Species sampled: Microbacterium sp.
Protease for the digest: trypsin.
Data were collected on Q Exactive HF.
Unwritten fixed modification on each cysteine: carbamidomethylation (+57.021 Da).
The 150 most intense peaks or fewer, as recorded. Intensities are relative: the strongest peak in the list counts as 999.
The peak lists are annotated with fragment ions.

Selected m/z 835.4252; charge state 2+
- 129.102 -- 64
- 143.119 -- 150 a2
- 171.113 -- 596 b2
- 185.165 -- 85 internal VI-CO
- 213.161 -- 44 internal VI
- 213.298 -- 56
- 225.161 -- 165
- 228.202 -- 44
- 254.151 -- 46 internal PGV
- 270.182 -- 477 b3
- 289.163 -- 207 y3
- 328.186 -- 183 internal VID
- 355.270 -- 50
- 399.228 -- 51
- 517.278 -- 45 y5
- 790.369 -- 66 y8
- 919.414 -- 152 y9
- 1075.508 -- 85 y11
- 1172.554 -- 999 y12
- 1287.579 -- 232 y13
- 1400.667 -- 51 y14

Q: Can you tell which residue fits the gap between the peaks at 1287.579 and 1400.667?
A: The gap is 113.088, which matches leucine or isoleucine (L/I), residue mass 113.084.

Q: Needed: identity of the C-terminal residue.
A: The residue is arginine (R).

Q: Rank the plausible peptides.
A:
1. VAVIDPGVESADLDGGR, 0.99